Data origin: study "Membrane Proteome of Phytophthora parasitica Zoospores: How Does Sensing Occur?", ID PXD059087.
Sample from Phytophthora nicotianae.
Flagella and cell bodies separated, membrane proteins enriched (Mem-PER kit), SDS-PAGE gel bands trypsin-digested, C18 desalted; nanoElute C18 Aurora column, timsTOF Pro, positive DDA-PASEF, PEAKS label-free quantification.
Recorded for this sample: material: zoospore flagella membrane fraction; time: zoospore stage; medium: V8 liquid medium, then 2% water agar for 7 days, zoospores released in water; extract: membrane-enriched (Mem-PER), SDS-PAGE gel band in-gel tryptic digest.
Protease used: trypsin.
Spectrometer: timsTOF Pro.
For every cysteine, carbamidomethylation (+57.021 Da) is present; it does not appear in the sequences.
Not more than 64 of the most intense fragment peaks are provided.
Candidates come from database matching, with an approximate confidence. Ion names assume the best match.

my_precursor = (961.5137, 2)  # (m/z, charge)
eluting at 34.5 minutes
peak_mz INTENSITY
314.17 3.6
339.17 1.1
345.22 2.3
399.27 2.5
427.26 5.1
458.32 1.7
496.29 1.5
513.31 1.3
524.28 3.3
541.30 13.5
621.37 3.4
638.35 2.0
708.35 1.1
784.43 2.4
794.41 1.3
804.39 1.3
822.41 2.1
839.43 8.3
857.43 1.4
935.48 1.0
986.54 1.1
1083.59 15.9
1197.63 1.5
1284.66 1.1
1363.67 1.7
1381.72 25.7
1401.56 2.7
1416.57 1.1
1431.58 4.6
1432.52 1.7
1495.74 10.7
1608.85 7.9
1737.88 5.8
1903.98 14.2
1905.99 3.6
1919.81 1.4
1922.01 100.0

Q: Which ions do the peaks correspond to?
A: 345.22 [y3], 458.32 [y4], 621.37 [y5], 784.43 [y6], 986.54 [y8], 1083.59 [y9], 1197.63 [y10], 1284.66 [y11], 1381.72 [y12], 1495.74 [y13], 1608.85 [y14], 1737.88 [y15], 314.17 [b3], 427.26 [b4], 541.30 [b5], 638.35 [b6], 839.43 [b8], 524.28 [b5-NH3], 708.35 [b7-NH3], 822.41 [b8-NH3], 513.31 [a5], 1922.01 [precursor]

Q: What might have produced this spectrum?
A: AIELNPSNPTTYYLLGR
Est. probability: 0.99
Lower-ranked matches: nothing close

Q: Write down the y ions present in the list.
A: y3, y4, y5, y6, y8, y9, y10, y11, y12, y13, y14 and y15.

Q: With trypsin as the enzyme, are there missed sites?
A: No.